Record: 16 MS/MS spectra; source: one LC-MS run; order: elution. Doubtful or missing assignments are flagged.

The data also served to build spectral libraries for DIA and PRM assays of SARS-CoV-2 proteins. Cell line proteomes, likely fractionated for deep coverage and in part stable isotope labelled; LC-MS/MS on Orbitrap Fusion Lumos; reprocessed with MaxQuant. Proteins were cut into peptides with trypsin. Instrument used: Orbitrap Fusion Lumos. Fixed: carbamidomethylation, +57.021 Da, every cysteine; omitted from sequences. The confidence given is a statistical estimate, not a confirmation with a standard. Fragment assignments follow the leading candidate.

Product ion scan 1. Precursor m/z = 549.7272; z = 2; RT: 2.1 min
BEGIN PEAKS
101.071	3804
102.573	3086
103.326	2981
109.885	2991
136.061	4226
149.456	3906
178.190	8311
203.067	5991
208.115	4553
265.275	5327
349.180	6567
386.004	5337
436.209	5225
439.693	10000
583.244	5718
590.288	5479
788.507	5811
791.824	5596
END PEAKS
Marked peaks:
  349.180 y3
  436.209 y4
  583.244 y5
  203.067 b2
  590.288 y6-CH4SO
  439.693 y8-H2O++
  101.071 imm(Q)
Candidates, best first:
#1 SDQNAM[+15.9949]SSSR (0.90)

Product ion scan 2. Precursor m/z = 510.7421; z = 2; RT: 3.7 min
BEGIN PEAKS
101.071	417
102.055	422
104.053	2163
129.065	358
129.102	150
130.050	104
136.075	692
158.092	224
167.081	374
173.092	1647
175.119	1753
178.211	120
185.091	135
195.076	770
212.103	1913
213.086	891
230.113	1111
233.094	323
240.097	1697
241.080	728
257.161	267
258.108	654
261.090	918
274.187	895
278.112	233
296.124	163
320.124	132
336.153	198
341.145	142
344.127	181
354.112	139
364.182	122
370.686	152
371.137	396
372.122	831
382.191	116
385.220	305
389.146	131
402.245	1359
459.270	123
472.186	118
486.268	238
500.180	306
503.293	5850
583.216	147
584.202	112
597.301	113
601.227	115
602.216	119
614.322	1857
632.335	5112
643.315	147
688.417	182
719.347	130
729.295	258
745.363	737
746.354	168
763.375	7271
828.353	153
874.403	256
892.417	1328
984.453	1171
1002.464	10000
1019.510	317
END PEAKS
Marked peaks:
  175.119 y1
  274.187 y2
  402.245 y3
  503.293 y4
  632.335 y5
  763.375 y6
  382.191 y6++
  892.417 y7
  258.108 b2
  389.146 b3
  158.092 y1-NH3
  257.161 y2-NH3
  385.220 y3-NH3
  486.268 y4-NH3
  614.322 y5-H2O
  745.363 y6-H2O
  746.354 y6-NH3
  874.403 y7-H2O
  240.097 b2-H2O
  241.080 b2-NH3
  371.137 b3-H2O
  372.122 b3-NH3
  500.180 b4-H2O
  601.227 b5-H2O
  602.216 b5-NH3
  828.353 b7-H2O
  101.071 a1
  230.113 a2
  233.094 internal-EM-CO
  261.090 internal-EM
  102.055 imm(E)
  104.053 imm(M)
Candidates, best first:
#1 QEMETQVR (0.99)

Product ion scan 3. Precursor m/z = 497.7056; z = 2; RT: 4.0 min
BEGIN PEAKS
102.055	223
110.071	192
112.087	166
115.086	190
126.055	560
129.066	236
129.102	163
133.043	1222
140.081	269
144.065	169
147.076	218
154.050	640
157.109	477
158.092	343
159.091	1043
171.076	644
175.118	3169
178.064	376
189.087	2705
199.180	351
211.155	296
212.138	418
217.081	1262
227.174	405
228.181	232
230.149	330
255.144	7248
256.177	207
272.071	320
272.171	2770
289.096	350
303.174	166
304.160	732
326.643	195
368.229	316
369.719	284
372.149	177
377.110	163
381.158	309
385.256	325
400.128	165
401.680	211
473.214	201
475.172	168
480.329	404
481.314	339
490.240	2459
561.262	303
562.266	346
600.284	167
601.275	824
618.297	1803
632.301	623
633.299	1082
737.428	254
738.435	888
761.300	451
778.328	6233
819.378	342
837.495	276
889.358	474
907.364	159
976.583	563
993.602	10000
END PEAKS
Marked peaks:
  175.118 y1
  304.160 y2
  490.240 y3
  618.297 y4
  778.328 y5
  907.364 y6
  217.081 b2
  377.110 b3
  157.109 y1-H2O
  158.092 y1-NH3
  473.214 y3-NH3
  600.284 y4-H2O
  601.275 y4-NH3
  761.300 y5-NH3
  381.158 y5-NH3++
  889.358 y6-H2O
  189.087 a2
  475.172 internal-CQW
  102.055 imm(E)
  112.087 imm(R-NH3)
  133.043 imm(C(cam))
  159.091 imm(W)
Candidates, best first:
#1 SECQWER (0.99)

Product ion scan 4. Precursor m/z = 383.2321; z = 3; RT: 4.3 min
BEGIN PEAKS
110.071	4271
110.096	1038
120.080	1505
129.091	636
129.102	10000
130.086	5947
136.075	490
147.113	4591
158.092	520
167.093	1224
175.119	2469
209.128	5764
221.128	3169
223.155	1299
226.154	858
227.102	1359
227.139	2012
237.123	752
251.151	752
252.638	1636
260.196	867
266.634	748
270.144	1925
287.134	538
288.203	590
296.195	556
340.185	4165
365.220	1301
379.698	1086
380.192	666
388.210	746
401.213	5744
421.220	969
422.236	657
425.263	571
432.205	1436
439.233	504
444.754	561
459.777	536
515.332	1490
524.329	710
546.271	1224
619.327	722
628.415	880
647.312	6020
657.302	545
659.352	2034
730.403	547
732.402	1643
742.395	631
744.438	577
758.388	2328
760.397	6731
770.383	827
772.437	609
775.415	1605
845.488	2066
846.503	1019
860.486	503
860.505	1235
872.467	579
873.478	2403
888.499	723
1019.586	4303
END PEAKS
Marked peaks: -
Candidates, best first: unknown

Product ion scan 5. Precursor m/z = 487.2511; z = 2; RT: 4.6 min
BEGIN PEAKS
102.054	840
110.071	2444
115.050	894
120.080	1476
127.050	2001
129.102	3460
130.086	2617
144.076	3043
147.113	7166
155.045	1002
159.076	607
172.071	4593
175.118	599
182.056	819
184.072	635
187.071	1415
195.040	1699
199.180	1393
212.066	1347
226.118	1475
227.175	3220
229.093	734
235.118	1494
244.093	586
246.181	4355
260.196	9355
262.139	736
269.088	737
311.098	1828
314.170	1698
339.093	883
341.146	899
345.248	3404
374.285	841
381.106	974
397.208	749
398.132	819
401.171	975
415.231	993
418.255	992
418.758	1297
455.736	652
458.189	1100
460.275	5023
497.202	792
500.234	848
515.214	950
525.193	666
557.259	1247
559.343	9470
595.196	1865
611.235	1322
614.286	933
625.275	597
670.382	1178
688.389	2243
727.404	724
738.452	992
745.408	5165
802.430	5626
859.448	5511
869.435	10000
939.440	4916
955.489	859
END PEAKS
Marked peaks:
  147.113 y1
  246.181 y2
  345.248 y3
  460.275 y4
  559.343 y5
  688.389 y6
  745.408 y7
  802.430 y8
  859.448 y9
  172.071 b2
  229.093 b3
  129.102 y1-H2O
  130.086 y1-NH3
  670.382 y6-H2O
  727.404 y7-H2O
  155.045 b2-NH3
  212.066 b3-NH3
  269.088 b4-NH3
  398.132 b5-NH3
  497.202 b6-NH3
  611.235 b7-H2O
  144.076 a2
  115.050 internal-GG
  159.076 internal-GE-CO
  187.071 internal-GE
  244.093 internal-GGE
  314.170 internal-VDV
  102.054 imm(E)
Candidates, best first:
#1 NGGGEVDVVK (0.99)

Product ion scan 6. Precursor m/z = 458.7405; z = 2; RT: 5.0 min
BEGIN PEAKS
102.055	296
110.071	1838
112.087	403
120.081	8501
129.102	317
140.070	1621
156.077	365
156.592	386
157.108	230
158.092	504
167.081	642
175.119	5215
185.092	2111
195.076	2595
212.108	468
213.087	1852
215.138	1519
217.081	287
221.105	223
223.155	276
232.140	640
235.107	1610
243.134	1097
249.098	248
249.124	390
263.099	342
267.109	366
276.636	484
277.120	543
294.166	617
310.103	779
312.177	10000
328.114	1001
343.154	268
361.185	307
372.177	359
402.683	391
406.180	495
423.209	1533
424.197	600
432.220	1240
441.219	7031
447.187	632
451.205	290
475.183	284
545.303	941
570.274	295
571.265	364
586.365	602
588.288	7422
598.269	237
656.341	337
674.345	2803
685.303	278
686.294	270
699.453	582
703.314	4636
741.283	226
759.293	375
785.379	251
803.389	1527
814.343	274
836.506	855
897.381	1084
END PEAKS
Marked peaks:
  175.119 y1
  232.140 y2
  361.185 y3
  432.220 y4
  545.303 y5
  674.345 y6
  803.389 y7
  243.134 b2
  372.177 b3
  157.108 y1-H2O
  158.092 y1-NH3
  656.341 y6-H2O
  785.379 y7-H2O
  215.138 a2
  102.055 imm(E)
  112.087 imm(R-NH3)
Candidates, best first:
#1 IEEIAEGR (0.99)

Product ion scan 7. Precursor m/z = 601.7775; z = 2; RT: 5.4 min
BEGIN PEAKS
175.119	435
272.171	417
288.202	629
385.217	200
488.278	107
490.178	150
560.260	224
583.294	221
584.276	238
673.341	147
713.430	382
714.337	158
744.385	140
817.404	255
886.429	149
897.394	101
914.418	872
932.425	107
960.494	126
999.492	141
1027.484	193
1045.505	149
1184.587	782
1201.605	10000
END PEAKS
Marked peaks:
  175.119 y1
  560.260 y5
  673.341 y6
  744.385 y7
Candidates, best first:
#1 EEEAALGCPAR (0.90)
Likely interfering peptide: RLDAEEAEIR (2+, m/z 601.31): y2 288.202, b3 385.217, b6 714.337, y7 817.404, b8 914.418, y8 932.425

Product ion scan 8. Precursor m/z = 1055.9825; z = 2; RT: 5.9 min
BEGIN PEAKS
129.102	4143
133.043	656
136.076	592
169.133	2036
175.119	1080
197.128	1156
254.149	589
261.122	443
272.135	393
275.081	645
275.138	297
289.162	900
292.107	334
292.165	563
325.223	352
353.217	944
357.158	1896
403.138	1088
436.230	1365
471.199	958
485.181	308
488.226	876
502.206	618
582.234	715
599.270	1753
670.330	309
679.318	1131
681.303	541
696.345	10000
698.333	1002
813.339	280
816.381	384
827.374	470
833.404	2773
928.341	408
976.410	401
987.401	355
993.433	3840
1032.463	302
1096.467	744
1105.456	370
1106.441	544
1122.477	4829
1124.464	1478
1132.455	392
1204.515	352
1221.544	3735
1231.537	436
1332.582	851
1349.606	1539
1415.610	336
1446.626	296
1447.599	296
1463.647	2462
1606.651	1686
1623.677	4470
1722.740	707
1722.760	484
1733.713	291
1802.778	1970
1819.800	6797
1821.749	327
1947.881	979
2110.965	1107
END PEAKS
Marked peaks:
  175.119 y1
  289.162 y2
  436.230 y3
  696.345 y5
  833.404 y6
  993.433 y7
  1122.477 y8
  1221.544 y9
  1349.606 y10
  1463.647 y11
  1623.677 y12
  1722.740 y13
  1819.800 y14
  1947.881 y15
  292.165 b2
  1415.610 b11
  272.135 y2-NH3
  679.318 y5-NH3
  816.381 y6-NH3
  976.410 y7-NH3
  1105.456 y8-NH3
  1204.515 y9-NH3
  1332.582 y10-NH3
  1446.626 y11-NH3
  1606.651 y12-NH3
  1802.778 y14-NH3
  275.138 b2-NH3
  2110.965 p
  169.133 internal-PV-CO
  197.128 internal-PV
  261.122 internal-PY
  275.081 internal-CN
  325.223 internal-KPV
  357.158 internal-PVC
  403.138 internal-CNQ
  471.199 internal-PVCN
  502.206 internal-VCNQ
  698.333 internal-PVCNQV
  133.043 imm(C(cam))
  136.076 imm(Y)
Candidates, best first:
#1 YKPVCNQVECHPYFNR (0.99)

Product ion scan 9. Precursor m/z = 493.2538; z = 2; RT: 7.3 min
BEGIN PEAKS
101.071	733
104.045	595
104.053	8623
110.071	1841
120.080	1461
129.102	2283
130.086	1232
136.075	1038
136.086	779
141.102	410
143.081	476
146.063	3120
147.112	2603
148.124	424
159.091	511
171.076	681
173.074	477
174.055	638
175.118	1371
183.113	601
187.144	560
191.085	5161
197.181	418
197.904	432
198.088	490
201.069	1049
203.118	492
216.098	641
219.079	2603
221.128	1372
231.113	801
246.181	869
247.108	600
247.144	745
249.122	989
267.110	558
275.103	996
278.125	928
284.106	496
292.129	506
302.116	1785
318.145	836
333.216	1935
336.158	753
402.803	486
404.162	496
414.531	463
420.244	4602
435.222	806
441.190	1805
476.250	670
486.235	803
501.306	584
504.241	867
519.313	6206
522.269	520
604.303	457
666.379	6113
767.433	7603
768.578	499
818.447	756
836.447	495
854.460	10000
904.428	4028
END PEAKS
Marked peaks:
  147.112 y1
  246.181 y2
  333.216 y3
  420.244 y4
  519.313 y5
  666.379 y6
  767.433 y7
  854.460 y8
  219.079 b2
  129.102 y1-H2O
  130.086 y1-NH3
  501.306 y5-H2O
  836.447 y8-H2O
  201.069 b2-H2O
  302.116 b3-H2O
  191.085 a2
  292.129 a3
  221.128 internal-TF-CO
  231.113 internal-TF-H2O
  247.144 internal-FV
  249.122 internal-TF
  435.222 internal-STFV
  104.053 imm(M)
  120.080 imm(F)
Candidates, best first:
#1 MSTFVSSVK (0.99)

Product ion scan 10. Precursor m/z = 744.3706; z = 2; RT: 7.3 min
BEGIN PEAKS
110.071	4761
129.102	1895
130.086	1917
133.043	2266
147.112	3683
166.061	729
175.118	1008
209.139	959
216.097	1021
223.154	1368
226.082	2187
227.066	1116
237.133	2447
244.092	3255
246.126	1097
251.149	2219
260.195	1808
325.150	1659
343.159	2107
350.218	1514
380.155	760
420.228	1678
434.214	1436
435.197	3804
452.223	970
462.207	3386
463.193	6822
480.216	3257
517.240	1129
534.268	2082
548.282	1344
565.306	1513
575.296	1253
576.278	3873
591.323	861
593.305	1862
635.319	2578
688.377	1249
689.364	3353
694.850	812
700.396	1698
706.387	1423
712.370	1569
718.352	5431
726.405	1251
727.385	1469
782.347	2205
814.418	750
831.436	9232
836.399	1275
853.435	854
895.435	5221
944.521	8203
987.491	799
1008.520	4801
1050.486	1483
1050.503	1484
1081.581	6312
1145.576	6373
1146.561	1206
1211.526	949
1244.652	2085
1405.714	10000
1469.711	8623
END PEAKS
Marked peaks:
  147.112 y1
  260.195 y2
  420.228 y3
  534.268 y4
  635.319 y5
  782.347 y6
  895.435 y7
  1008.520 y8
  1145.576 y9
  1244.652 y10
  244.092 b2
  343.159 b3
  480.216 b4
  593.305 b5
  706.387 b6
  853.435 b7
  129.102 y1-H2O
  130.086 y1-NH3
  517.240 y4-NH3
  718.352 y6-CH4SO
  831.436 y7-CH4SO
  944.521 y8-CH4SO
  1081.581 y9-CH4SO
  226.082 b2-H2O
  227.066 b2-NH3
  325.150 b3-H2O
  462.207 b4-H2O
  463.193 b4-NH3
  575.296 b5-H2O
  576.278 b5-NH3
  688.377 b6-H2O
  689.364 b6-NH3
  836.399 b7-NH3
  1050.503 b9-H2O
  1211.526 b10-NH3
  216.097 a2
  452.223 a4
  565.306 a5
  712.370 p-CH4SO++
  209.139 internal-VH-CO
  223.154 internal-HL-CO
  237.133 internal-VH
  251.149 internal-HL
  350.218 internal-VHL
  110.071 imm(H)
  133.043 imm(C(cam))
Candidates, best first:
#1 QDVHLLM[+15.9949]TNCIK (0.99)

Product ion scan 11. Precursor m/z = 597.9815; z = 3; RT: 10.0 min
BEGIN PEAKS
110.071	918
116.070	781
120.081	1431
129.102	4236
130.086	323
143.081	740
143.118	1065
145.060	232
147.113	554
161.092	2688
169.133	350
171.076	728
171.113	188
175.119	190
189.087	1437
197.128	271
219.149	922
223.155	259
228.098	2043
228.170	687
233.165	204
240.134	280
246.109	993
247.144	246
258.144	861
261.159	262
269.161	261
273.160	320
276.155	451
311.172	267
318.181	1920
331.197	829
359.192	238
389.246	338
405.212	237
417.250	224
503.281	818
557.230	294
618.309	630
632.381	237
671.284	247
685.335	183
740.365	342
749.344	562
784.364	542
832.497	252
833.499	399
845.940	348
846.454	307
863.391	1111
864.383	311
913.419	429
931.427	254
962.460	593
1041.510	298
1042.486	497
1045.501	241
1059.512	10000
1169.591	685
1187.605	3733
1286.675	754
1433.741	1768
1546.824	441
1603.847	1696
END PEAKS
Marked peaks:
  147.113 y1
  276.155 y2
  503.281 y4
  618.309 y5
  749.344 y6
  863.391 y7
  962.460 y8
  1059.512 y9
  1187.605 y10
  1286.675 y11
  1433.741 y12
  1546.824 y13
  1603.847 y14
  845.940 y15++
  189.087 b2
  246.109 b3
  359.192 b4
  129.102 y1-H2O
  130.086 y1-NH3
  258.144 y2-H2O
  1041.510 y9-H2O
  1042.486 y9-NH3
  1169.591 y10-H2O
  171.076 b2-H2O
  228.098 b3-H2O
  161.092 a2
  331.197 a4
  143.118 internal-GI-CO
  145.060 internal-SG
  169.133 internal-PV-CO
  171.113 internal-GI
  197.128 internal-PV
  219.149 internal-FV-CO
  228.170 internal-VK
  233.165 internal-IF-CO
  247.144 internal-FV
  261.159 internal-IF
  311.172 internal-PVN
  318.181 internal-GIF
  405.212 internal-SGIF
  417.250 internal-GIFV
  671.284 internal-PVNMDN
  120.081 imm(F)
Candidates, best first:
#1 TSGIFVKPVNMDNLEK (0.99)

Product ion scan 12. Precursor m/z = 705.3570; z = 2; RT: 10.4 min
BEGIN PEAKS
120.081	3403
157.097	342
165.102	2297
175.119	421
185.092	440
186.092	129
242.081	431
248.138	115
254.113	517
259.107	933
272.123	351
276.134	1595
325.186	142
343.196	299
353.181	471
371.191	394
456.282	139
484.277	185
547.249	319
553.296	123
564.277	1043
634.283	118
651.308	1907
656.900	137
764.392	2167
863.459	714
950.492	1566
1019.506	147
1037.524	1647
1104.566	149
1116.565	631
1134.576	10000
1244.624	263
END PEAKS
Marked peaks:
  175.119 y1
  564.277 y4
  651.308 y5
  764.392 y6
  863.459 y7
  950.492 y8
  1037.524 y9
  1134.576 y10
  276.134 b2
  547.249 b5
  634.283 y5-NH3
  1019.506 y9-H2O
  1116.565 y10-H2O
  1244.624 y11-H2O
  259.107 b2-NH3
  248.138 a2
  157.097 internal-PS-CO
  185.092 internal-PS
  254.113 internal-PSS-H2O
  272.123 internal-PSS
  371.191 internal-PSSV
  484.277 internal-PSSVL
  120.081 imm(F)
Candidates, best first:
#1 FQPSSVLSPYER (0.99)

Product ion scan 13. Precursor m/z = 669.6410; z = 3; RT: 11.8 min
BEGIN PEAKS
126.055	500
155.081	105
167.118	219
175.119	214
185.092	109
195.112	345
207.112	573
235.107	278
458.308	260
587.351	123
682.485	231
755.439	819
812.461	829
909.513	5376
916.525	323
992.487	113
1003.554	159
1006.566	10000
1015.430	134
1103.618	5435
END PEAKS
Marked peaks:
  175.119 y1
  1015.430 y8
  992.487 b8
Candidates, best first:
#1 YRFPELADPDTCYGFR (0.60)

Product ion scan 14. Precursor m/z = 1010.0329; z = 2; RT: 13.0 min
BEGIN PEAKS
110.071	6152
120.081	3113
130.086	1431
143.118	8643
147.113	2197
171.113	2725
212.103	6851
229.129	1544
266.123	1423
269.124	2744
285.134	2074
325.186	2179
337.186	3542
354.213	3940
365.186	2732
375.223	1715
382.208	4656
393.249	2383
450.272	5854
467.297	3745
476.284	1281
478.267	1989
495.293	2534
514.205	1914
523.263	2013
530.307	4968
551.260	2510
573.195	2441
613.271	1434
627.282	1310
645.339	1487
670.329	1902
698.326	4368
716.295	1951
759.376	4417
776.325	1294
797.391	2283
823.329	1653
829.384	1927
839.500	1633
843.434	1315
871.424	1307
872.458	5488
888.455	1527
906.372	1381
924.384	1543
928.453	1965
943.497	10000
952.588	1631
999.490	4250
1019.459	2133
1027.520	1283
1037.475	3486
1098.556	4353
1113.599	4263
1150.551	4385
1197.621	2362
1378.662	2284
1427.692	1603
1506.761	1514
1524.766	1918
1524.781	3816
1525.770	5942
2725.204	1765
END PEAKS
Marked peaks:
  147.113 y1
  375.223 y3
  839.500 y7
  952.588 y8
  1524.766 y13
  171.113 b2
  382.208 b4
  495.293 b5
  130.086 y1-NH3
  1506.761 y13-H2O
  365.186 b4-NH3
  478.267 b5-NH3
  928.453 b17-NH3++
  143.118 a2
  354.213 a4
  467.297 a5
  269.124 internal-GPN
  325.186 internal-PNL
  573.195 internal-PCEAD
  110.071 imm(H)
Candidates, best first:
#1 LGPNLPCEADIHTLILDK (0.90)

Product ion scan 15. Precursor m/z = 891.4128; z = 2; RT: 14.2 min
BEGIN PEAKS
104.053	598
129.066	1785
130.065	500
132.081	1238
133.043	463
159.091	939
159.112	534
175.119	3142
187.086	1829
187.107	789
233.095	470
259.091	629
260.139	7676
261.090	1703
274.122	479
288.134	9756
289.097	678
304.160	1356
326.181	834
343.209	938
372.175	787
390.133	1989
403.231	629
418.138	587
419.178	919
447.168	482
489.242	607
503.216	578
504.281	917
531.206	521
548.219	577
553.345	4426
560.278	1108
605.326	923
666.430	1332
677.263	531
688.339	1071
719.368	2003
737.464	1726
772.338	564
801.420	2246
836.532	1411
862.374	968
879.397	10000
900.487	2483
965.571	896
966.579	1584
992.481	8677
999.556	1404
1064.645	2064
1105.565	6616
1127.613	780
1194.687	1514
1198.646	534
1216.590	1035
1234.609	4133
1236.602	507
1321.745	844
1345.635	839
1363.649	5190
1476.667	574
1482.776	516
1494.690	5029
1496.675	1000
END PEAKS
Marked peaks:
  175.119 y1
  304.160 y2
  403.231 y3
  504.281 y4
  605.326 y5
  719.368 y6
  879.397 y7
  992.481 y8
  1105.565 y9
  1234.609 y10
  1363.649 y11
  1494.690 y12
  288.134 b2
  419.178 b3
  548.219 b4
  677.263 b5
  862.374 y7-NH3
  1216.590 y10-H2O
  1345.635 y11-H2O
  1476.667 y12-H2O
  772.338 b6-H2O
  260.139 a2
  233.095 internal-ME-CO
  259.091 internal-EE
  261.090 internal-ME
  274.122 internal-IC
  372.175 internal-EEL
  390.133 internal-MEE
  447.168 internal-WME
  503.216 internal-MEEL
  104.053 imm(M)
  133.043 imm(C(cam))
  159.091 imm(W)
Candidates, best first:
#1 TWMEELICNTTVER (0.99)
Likely interfering peptide: SVLCQEVEVAIPLPAR (2+, m/z 890.99): b2 187.107, y3 343.209, y5 553.345, y6 666.430, y7 737.464, y8 836.532, y9 965.571, y10 1064.645, y12 1321.745

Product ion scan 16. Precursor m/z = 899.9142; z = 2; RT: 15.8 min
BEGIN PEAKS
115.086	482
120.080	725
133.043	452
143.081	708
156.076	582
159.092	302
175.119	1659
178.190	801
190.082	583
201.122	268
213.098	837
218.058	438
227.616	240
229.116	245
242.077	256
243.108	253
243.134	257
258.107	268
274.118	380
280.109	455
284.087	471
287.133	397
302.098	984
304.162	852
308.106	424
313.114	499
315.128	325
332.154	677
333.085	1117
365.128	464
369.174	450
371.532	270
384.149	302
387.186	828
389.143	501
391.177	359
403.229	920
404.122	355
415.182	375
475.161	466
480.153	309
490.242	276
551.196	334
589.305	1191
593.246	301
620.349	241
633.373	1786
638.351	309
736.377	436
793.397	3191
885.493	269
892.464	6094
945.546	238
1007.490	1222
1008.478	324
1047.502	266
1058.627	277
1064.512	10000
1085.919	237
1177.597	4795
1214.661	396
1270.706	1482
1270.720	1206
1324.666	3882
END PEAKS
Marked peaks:
  175.119 y1
  304.162 y2
  403.229 y3
  589.305 y4
  736.377 y5
  793.397 y6
  892.464 y7
  1007.490 y8
  1064.512 y9
  1177.597 y10
  1324.666 y11
  143.081 b2
  258.107 b3
  315.128 b4
  475.161 b5
  287.133 y2-NH3
  115.086 a2
  201.122 internal-VE-CO
  218.058 internal-GC
  229.116 internal-VE
  280.109 internal-CF-CO
  308.106 internal-CF
  333.085 internal-DGC
  365.128 internal-GCF
  391.177 internal-GFW
  404.122 internal-ADGC
  480.153 internal-DGCF
  490.242 internal-VGFW
  120.080 imm(F)
  133.043 imm(C(cam))
  159.092 imm(W)
Candidates, best first:
#1 AADGCFLGDVGFWVER (0.99)